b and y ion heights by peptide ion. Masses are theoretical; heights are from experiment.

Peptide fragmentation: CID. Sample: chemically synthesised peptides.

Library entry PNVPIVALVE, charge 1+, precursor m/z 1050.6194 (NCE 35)
903.566 : 10000 (b9)
804.498 : 7900 (b8)
691.414 : 2200 (b7)
620.377 : 1899 (b6)
740.455 : 1899 (y7)
521.308 : 1100 (b5)
839.524 : 500 (y8)
311.171 : 200 (b3)
953.567 : 100 (y9)

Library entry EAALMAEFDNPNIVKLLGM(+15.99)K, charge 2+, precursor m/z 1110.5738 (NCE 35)
1242.724 : 10000 (y11)
1128.681 : 5444 (y10)
1504.819 : 4556 (y13)
978.424 : 3889 (b9)
1357.751 : 3555 (y12)
1092.467 : 3000 (b10)
975.015 : 2778 (y17²⁺)
1869.978 : 2444 (b17)
804.501 : 2222 (y7)
1633.862 : 2222 (y14)
1704.899 : 2222 (y15)
705.433 : 1888 (y6)
918.473 : 1888 (y16²⁺)
577.338 : 1666 (y5)
716.328 : 1555 (b7)
1416.646 : 1444 (b13)
1515.715 : 1444 (b14)
1756.894 : 1444 (b16)
587.286 : 1222 (b6)
863.397 : 1222 (b8)
1010.534 : 1111 (y18²⁺)
351.170 : 1000 (y3)
464.254 : 1000 (y4)
852.953 : 889 (y15²⁺)
1835.939 : 889 (y16)
516.249 : 667 (b5)
917.585 : 667 (y8)
1046.052 : 667 (y19²⁺)
1031.628 : 555 (y9)
817.435 : 444 (y14²⁺)
1037.521 : 444 (b19²⁺)
1926.999 : 444 (b18)
964.003 : 333 (b18²⁺)
1303.562 : 333 (b12)
1643.810 : 333 (b15)
385.208 : 222 (b4)
752.913 : 222 (y13²⁺)
822.409 : 222 (b15²⁺)
878.951 : 222 (b16²⁺)
935.493 : 222 (b17²⁺)

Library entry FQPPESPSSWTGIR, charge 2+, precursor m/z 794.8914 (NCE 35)
657.328 : 10000 (y12²⁺)
1313.648 : 700 (y12)
276.134 : 200 (b2)
1216.596 : 100 (y11)

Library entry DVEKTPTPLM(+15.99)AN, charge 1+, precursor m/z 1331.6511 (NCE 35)
759.371 : 10000 (y7)
1199.598 : 6899 (b11)
860.418 : 5400 (y8)
561.270 : 4700 (y5)
1216.624 : 4299 (y11)
988.513 : 3601 (y9)
1117.556 : 3501 (y10)
771.388 : 3401 (b7)
981.525 : 2000 (b9)
573.288 : 1400 (b5)
1128.561 : 1300 (b10)
472.240 : 500 (b4)
662.318 : 400 (y6)
670.341 : 300 (b6)
868.441 : 200 (b8)
464.217 : 100 (y4)

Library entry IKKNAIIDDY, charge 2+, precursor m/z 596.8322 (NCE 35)
506.295 : 10000 (b9²⁺)
781.529 : 6924 (b7)
668.445 : 5000 (b6)
448.782 : 4614 (b8²⁺)
540.290 : 3462 (y9²⁺)
896.556 : 3462 (b8)
951.478 : 3462 (y8)
297.108 : 2307 (y2)
525.219 : 2307 (y4)
555.361 : 1923 (b5)
412.135 : 1154 (y3)
484.324 : 1154 (b4)
182.081 : 769 (y1)
242.186 : 769 (b2)
391.268 : 769 (b7²⁺)
638.303 : 769 (y5)
709.340 : 769 (y6)
1011.583 : 769 (b9)
370.281 : 385 (b3)

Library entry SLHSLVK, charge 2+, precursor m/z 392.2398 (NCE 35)
292.182 : 10000 (y5²⁺)
583.356 : 7500 (y5)
446.297 : 2600 (y4)
637.367 : 1899 (b6)
201.123 : 1200 (b2)
338.182 : 1100 (b3)
348.724 : 1000 (y6²⁺)
147.113 : 900 (y1)
538.298 : 600 (b5)
359.265 : 400 (y3)
246.181 : 300 (y2)
425.214 : 200 (b4)

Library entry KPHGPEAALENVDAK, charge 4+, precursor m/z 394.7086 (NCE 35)
572.791 : 10000 (b11²⁺)
451.248 : 8310 (b9²⁺)
333.177 : 6461 (y3)
344.182 : 6461 (b10³⁺)
515.769 : 6307 (b10²⁺)
546.288 : 5387 (y5)
415.219 : 4001 (b12³⁺)
382.196 : 2923 (b11³⁺)
432.245 : 2308 (y4)
273.648 : 2154 (y5²⁺)
359.188 : 1692 (b7²⁺)
218.150 : 1385 (y2)
301.168 : 1231 (b9³⁺)
453.561 : 1231 (b13³⁺)
338.169 : 1077 (y6²⁺)
226.155 : 923 (b2)
216.626 : 616 (y4²⁺)
363.214 : 616 (b3)
430.230 : 616 (y8²⁺)
675.331 : 616 (y6)
477.241 : 462 (b14³⁺)
147.113 : 308 (y1)
173.101 : 308 (b5³⁺)
323.669 : 308 (b6²⁺)
450.893 : 308 (y13³⁺)
483.244 : 308 (y14³⁺)
517.288 : 308 (b5)
530.269 : 308 (y10²⁺)
646.331 : 154 (b6)
717.368 : 154 (b7)
788.405 : 154 (b8)

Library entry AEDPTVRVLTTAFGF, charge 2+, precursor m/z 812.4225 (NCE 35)
981.536 : 10000 (b9)
1254.669 : 7798 (b12)
701.372 : 7598 (b13²⁺)
729.883 : 6899 (b14²⁺)
1183.632 : 6401 (b11)
643.309 : 4900 (y6)
1082.584 : 4600 (b10)
712.383 : 3101 (y13²⁺)
370.176 : 3000 (y3)
627.838 : 2800 (b12²⁺)
654.869 : 2600 (y12²⁺)
868.452 : 2400 (b8)
441.213 : 1899 (y4)
542.261 : 1899 (y5)
1011.562 : 1899 (y9)
613.283 : 1200 (b6)
756.393 : 1100 (y7)
769.384 : 1000 (b7)
1308.731 : 700 (y12)
592.320 : 600 (b11²⁺)
776.904 : 500 (y14²⁺)
1401.737 : 500 (b13)
606.343 : 300 (y11²⁺)
855.461 : 300 (y8)
316.114 : 200 (b3)
514.214 : 200 (b5)
541.796 : 200 (b10²⁺)
1110.631 : 200 (y10)
1423.758 : 200 (y13)
555.819 : 100 (y10²⁺)
1211.678 : 100 (y11)
1458.759 : 100 (b14)

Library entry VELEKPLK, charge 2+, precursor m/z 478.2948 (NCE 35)
727.471 : 10000 (y6)
229.118 : 4900 (b2)
364.239 : 3701 (y6²⁺)
428.761 : 3201 (y7²⁺)
614.387 : 2800 (y5)
357.250 : 1300 (y3)
485.345 : 1300 (y4)
809.477 : 1300 (b7)
856.514 : 800 (y7)
342.202 : 700 (b3)
471.245 : 700 (b4)
147.113 : 400 (y1)
243.176 : 400 (y4²⁺)
405.242 : 300 (b7²⁺)
599.340 : 300 (b5)

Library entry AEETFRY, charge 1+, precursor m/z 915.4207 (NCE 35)
715.341 : 10000 (y5)
734.347 : 7500 (b6)
586.298 : 5200 (y4)
431.177 : 600 (b4)
485.251 : 600 (y3)
578.246 : 400 (b5)
330.130 : 200 (b3)
338.182 : 200 (y2)
844.384 : 100 (y6)

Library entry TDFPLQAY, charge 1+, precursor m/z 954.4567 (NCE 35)
773.383 : 10000 (b7)
591.314 : 8198 (y5)
702.346 : 4800 (b6)
738.382 : 3601 (y6)
574.287 : 1200 (b5)
381.177 : 500 (y3)
461.203 : 300 (b4)
364.150 : 200 (b3)
494.261 : 200 (y4)

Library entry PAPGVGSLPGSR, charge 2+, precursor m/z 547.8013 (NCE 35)
463.756 : 10000 (y10²⁺)
673.363 : 1300 (y7)
926.505 : 1100 (y10)
422.240 : 600 (b5)
416.225 : 500 (y4)
499.275 : 400 (y11²⁺)
529.309 : 300 (y5)
679.377 : 300 (b8)
616.341 : 200 (y6)
169.097 : 100 (b2)
772.431 : 100 (y8)
829.453 : 100 (y9)

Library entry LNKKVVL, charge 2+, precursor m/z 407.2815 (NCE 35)
350.739 : 10000 (y6²⁺)
341.734 : 7500 (b6²⁺)
586.429 : 5601 (y5)
682.461 : 3701 (b6)
228.134 : 2400 (b2)
583.393 : 2300 (b5)
700.472 : 2200 (y6)
458.334 : 1801 (y4)
231.170 : 1600 (y2)
132.102 : 1200 (y1)
484.324 : 700 (b4)
330.239 : 600 (y3)
356.229 : 500 (b3)
242.666 : 200 (b4²⁺)
293.718 : 200 (y5²⁺)
292.200 : 100 (b5²⁺)

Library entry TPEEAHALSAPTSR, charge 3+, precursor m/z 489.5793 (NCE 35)
460.251 : 10000 (y4)
618.321 : 7071 (y6)
634.815 : 5754 (y12²⁺)
368.667 : 3333 (b7²⁺)
425.209 : 2322 (b8²⁺)
333.148 : 2221 (b6²⁺)
230.629 : 1717 (y4²⁺)
531.289 : 1717 (y5)
683.341 : 1717 (y13²⁺)
731.405 : 1717 (y7)
468.725 : 1414 (b9²⁺)
736.326 : 1111 (b7)
504.243 : 1010 (b10²⁺)
665.289 : 909 (b6)
505.773 : 808 (y10²⁺)
199.108 : 707 (b2)
802.442 : 707 (y8)
457.193 : 606 (b4)
570.294 : 606 (y11²⁺)
646.810 : 606 (b13²⁺)
363.199 : 505 (y3)
266.148 : 303 (y5²⁺)
470.254 : 303 (y9²⁺)
1007.479 : 303 (b10)
328.150 : 202 (b3)
366.206 : 202 (y7²⁺)
849.410 : 202 (b8)
262.151 : 101 (y2)
528.230 : 101 (b5)
936.442 : 101 (b9)